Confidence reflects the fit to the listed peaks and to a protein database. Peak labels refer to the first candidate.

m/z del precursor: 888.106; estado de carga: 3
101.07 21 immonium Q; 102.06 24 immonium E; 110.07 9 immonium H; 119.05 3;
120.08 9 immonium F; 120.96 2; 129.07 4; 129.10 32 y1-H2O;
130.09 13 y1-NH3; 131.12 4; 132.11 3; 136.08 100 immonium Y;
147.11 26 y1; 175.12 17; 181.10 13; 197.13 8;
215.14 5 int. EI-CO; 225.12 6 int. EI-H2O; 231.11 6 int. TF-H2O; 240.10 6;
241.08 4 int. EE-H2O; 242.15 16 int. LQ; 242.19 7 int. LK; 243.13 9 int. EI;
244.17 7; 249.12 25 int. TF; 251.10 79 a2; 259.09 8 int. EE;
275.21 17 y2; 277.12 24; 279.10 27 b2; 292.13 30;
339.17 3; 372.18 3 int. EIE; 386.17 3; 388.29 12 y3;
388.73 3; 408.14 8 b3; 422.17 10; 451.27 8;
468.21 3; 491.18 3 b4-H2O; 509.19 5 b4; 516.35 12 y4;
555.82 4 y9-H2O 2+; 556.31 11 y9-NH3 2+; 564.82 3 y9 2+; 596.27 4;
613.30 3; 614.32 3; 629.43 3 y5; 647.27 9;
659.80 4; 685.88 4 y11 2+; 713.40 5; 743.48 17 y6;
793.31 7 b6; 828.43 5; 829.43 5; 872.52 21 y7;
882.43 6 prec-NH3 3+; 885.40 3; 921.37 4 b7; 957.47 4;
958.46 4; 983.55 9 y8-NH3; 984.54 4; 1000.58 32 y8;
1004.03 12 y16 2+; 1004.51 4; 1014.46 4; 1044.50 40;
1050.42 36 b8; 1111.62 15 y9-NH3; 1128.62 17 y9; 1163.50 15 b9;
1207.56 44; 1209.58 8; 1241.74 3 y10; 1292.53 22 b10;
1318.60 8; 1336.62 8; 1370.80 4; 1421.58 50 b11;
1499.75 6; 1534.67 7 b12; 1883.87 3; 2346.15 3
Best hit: DYETFHQEIEELQQENLQLKK
Match confidence: very strong
Modified residues: none
Calculated mass: 2661.2922 Da
Matched intensity: 70%
Bonds covered: 19 of 20
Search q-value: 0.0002
From protein: Cell cycle protein GpsB (gpsB, P0CI74)

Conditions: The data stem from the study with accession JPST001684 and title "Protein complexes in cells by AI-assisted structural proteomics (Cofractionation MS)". Organism: Bacillus subtilis subsp. subtilis str. 168. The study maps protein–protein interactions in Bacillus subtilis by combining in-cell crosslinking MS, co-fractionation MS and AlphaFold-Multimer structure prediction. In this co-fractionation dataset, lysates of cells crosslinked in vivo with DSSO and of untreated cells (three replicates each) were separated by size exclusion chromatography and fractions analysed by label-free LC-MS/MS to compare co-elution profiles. Recorded for this sample: strain: 168. The sample was digested using trypsin. For these measurements the instrument was Q Exactive.